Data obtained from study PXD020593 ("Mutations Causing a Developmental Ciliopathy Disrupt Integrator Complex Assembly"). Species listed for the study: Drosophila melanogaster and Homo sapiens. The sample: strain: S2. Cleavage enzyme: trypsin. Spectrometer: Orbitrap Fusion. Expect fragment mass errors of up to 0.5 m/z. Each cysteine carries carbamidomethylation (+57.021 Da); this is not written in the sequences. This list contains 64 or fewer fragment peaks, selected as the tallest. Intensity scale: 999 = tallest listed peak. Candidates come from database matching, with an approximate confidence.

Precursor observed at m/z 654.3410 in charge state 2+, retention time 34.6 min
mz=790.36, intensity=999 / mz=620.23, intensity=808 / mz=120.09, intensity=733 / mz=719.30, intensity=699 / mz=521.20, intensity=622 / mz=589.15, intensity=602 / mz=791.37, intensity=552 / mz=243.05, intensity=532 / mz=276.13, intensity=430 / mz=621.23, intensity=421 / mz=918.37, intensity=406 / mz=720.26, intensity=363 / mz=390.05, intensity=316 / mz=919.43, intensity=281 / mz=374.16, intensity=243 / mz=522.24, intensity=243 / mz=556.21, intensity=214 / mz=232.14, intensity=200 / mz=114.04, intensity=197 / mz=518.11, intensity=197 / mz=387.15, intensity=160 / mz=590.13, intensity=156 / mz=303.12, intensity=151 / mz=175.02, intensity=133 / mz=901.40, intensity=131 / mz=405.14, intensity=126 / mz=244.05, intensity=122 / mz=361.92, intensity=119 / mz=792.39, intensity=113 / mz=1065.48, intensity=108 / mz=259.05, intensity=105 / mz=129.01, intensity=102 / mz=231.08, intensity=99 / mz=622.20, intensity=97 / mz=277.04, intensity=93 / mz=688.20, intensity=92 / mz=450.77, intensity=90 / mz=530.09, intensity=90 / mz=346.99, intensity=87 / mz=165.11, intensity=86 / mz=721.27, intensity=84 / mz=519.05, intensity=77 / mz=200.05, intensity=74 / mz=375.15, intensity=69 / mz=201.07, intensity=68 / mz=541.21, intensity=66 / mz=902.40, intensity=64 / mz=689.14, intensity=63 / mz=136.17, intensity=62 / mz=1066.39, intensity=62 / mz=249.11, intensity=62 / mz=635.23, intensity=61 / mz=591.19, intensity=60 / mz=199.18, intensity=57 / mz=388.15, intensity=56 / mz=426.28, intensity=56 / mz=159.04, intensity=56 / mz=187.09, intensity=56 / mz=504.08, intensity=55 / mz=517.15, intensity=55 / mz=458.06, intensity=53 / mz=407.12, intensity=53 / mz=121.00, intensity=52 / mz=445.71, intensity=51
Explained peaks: 175.02: y1, 232.14: y2, 303.12: y3, 374.16: y4, 521.20: y5, 620.23: y6, 719.30: y7, 790.36: y8, 918.37: y9, 1065.48: y10, 114.04: b1, 243.05: b2, 390.05: b3, 518.11: b4, 589.15: b5, 688.20: b6, 504.08: y5-NH3, 901.40: y9-NH3, 120.09: immonium F, 375.15: y4 isotope, 519.05: b4 isotope, 522.24: y5 isotope, 590.13: b5 isotope, 621.23: y6 isotope, 720.26: y7 isotope, 791.37: y8 isotope, 902.40: y9-NH3 isotope, 919.43: y9 isotope, 1066.39: y10 isotope
Candidates:
- (ac)-AEFQAVVFAAGR, 99%
Mods: acetylation on the N-terminus; Elemental formula: C60H90N16O17; Mass error: +0.4 ppm; Share of listed intensity explained: 74%; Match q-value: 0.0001; Measured neutral mass: 1306.667 Da